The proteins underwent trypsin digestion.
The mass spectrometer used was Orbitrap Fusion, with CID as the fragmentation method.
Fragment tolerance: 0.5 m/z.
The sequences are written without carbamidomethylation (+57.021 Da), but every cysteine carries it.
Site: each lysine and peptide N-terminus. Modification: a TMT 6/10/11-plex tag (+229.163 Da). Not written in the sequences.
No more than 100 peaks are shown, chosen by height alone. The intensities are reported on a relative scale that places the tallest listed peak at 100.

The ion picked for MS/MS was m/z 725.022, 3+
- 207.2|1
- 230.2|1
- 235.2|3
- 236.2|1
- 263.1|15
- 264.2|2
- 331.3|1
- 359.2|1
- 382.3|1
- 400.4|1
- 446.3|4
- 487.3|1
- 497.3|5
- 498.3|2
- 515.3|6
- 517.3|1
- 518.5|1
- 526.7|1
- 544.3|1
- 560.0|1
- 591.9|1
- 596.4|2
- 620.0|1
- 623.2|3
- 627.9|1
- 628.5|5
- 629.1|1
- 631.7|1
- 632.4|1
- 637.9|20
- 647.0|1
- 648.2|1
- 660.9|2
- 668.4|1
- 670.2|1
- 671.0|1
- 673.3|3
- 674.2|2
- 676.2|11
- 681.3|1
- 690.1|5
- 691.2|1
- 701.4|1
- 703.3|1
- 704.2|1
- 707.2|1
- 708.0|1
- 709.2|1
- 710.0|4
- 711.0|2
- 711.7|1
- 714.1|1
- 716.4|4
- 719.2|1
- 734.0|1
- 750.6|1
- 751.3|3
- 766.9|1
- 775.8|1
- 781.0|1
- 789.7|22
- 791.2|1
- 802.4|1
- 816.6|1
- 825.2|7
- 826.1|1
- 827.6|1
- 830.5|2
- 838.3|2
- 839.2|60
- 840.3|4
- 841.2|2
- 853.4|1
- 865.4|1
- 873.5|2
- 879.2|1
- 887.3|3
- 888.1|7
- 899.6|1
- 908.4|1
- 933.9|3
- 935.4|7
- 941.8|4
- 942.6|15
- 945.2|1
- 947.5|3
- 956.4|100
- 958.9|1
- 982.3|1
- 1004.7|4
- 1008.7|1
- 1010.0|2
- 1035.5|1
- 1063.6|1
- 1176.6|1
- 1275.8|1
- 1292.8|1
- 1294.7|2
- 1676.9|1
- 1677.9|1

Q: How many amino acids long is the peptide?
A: 16 residues in total.

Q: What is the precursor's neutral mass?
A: With 1.00728 as the proton mass, (m/z − 1.00728) × 3 = 2172.044 Da.

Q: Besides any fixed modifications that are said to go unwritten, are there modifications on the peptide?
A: No, none to report.

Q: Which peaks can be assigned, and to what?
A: 263.1 -> y2+ | 497.3 -> y4+ | 498.3 -> y4+ isotope | 637.9 -> b14+++ | 673.3 -> b4+ | 674.2 -> b4+ isotope | 716.4 -> b10-H2O++ | 751.3 -> y12++ | 789.7 -> b11++ | 839.2 -> b12++ | 887.3 -> b13++ | 956.4 -> b14++ | 1004.7 -> b15++

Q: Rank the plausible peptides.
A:
* EQGETNFREEQVPHPF: confident, 99%

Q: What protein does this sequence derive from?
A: Eukaryotic translation initiation factor 3 subunit H (PAPYR_3760, A0ABQ8ULH4), residues 279 to 294.